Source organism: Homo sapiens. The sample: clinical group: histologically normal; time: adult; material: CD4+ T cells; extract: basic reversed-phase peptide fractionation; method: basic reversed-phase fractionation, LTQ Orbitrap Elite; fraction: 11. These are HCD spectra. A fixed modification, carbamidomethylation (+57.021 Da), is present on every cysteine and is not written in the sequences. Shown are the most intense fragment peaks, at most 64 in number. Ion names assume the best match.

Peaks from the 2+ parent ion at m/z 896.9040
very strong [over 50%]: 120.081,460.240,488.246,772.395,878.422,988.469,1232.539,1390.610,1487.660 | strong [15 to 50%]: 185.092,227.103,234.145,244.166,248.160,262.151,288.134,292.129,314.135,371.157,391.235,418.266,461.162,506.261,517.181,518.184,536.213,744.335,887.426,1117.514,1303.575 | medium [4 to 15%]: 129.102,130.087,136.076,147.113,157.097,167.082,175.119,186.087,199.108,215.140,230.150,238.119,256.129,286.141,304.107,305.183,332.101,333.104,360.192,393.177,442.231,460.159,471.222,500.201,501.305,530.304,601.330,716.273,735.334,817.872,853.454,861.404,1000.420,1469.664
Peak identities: 175.119 = y(1) +R, 262.151 = y(2) +S, 488.246 = y(4) +PE, 601.330 = y(5) +L, 772.395 = y(7) +GN, 887.426 = y(8) +D, 988.469 = y(9) +T, 1117.514 = y(10) +E, 1232.539 = y(11) +D, 1303.575 = y(12) +A, 1390.610 = y(13) +S, 1487.660 = y(14) +P, 744.335 = y(14)^2, 817.872 = y(15)^2 +F, 471.222 = y(4)-17, 1469.664 = y(14)-18, 735.334 = y(14)-18^2, 288.134 = b(3)-18, 157.097 = internal PS-28, 167.082 = internal PS-18, 185.092 = internal PS, 199.108 = internal PE-28, 227.103 = internal PE, 238.119 = internal PSA-18, 256.129 = internal PSA, 314.135 = internal PES, 371.157 = internal PSAD, 500.201 = internal PSADE, 120.081 = imm(F)
Match: ASFPSADETDGNLPESR
ID confidence: confident
Elemental formula: C74H113N21O31
Monoisotopic mass: 1791.7911 Da
Precursor mass error: +1.3 ppm
Explained intensity: 56%
Protein: Rho-associated protein kinase 1 (ROCK1, Q13464)
Organism: Homo sapiens
Neutral mass: 1791.793 Da
Order not fixed by the main ion series: A1-S2, G11-N12, P14-E15